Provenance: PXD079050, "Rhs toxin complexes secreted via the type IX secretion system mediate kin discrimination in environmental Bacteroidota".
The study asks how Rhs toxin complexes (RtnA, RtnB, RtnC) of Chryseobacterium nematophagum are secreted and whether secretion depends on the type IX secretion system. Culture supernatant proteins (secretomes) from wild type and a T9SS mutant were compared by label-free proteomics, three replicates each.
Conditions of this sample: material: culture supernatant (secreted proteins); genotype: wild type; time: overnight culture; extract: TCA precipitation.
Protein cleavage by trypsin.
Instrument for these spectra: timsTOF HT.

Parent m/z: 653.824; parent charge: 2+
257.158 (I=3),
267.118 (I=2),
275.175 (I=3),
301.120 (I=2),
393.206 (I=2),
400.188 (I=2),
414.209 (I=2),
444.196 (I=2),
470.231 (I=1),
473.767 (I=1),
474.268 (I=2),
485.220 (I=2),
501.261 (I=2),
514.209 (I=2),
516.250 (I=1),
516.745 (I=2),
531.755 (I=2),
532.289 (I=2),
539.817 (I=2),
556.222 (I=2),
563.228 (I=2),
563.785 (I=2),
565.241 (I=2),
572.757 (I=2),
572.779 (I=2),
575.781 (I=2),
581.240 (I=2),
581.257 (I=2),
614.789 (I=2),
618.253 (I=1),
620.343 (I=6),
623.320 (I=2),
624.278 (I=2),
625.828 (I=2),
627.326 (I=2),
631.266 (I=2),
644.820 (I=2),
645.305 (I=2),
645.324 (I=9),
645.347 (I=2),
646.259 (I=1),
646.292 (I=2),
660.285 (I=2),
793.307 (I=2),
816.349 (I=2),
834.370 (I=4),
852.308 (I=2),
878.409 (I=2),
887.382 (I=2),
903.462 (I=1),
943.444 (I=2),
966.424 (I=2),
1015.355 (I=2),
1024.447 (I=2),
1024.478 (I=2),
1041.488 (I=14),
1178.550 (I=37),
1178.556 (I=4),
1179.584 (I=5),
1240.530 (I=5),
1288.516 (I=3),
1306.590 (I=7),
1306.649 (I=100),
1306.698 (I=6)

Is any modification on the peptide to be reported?
No reportable modification.

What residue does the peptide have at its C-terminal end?
K, lysine.

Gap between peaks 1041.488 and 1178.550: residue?
A residue mass of 137.059, that of histidine (H), matches the observed gap of 137.062.

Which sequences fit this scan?
1) KHYEEFPTQK | confident, 99%

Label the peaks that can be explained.
mz,ion
275.175,y2
516.745,b8^2
581.257,y9-NH3^2
620.343,y5
644.820,p-H2O^2
645.305,p-NH3^2
834.370,b6
1024.478,y8-NH3
1041.488,y8
1178.550,y9
1306.649,p

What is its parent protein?
Uncharacterized protein (D1631_16720, A0A3M7TK05), residues 46 to 55.